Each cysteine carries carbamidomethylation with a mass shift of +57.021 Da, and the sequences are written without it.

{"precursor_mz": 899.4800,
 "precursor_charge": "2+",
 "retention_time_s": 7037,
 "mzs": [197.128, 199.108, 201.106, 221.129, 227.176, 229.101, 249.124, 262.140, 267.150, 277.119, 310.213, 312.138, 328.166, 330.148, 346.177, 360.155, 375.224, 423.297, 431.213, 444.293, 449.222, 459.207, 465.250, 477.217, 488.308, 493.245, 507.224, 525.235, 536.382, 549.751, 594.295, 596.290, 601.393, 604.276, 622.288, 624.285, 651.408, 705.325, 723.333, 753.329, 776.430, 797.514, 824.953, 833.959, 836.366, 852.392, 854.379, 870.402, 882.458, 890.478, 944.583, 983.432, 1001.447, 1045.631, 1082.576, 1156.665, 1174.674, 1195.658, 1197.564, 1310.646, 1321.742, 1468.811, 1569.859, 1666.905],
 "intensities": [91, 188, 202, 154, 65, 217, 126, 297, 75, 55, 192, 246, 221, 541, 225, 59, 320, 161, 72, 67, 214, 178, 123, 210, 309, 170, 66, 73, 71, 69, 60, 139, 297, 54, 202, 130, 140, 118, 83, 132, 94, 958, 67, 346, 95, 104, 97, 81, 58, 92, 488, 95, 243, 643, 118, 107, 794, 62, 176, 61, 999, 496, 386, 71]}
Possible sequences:
  MPTFFETFPVLLLDK (confident, 99%)
Mods: none | Elemental formula: C88H132N16O22S | Calculated mass: 1796.9423 Da | Precursor error: +1.8 ppm | Explained intensity: 91% | Cleavages seen: 12 of 14 | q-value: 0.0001 | Protein match: Photosystem II CP47 reaction center protein (psbB, P37255) | Residues: 359-373 | Organism: Chlamydomonas reinhardtii | Order not shown by the fragments: P9-V10, D14-K15
Fragment matches: 262.140 = y2, 375.224 = y3, 488.308 = y4, 601.393 = y5, 797.514 = y7, 944.583 = y8, 1045.631 = y9, 1174.674 = y10, 1321.742 = y11, 1468.811 = y12, 1569.859 = y13, 1666.905 = y14, 833.959 = y14(2+), 229.101 = b2, 330.148 = b3, 477.217 = b4, 624.285 = b5, 753.329 = b6, 854.379 = b7, 1001.447 = b8, 1197.564 = b10, 1310.646 = b11, 1156.665 = y10-H2O, 776.430 = y13-H2O(2+), 824.953 = y14-H2O(2+), 312.138 = b3-H2O, 459.207 = b4-H2O, 836.366 = b7-H2O, 983.432 = b8-H2O, 201.106 = a2, 449.222 = a4, 596.290 = a5, 890.478 = precursor-H2O(2+), 197.128 = int PV, 199.108 = int PT, 221.129 = int TF-CO, 227.176 = int LL, 249.124 = int TF, 277.119 = int FE, 310.213 = int PVL, 328.166 = int PTF-H2O, 346.177 = int PTF, 423.297 = int PVLL, 493.245 = int PTFF, 525.235 = int TFFE, 536.382 = int PVLLL, 622.288 = int PTFFE, 651.408 = int PVLLLD, 723.333 = int PTFFET

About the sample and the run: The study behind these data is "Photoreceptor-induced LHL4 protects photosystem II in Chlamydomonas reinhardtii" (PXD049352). Material from Chlamydomonas reinhardtii was analysed. The enzyme used for digestion was trypsin. Recorded on Orbitrap Exploris 480.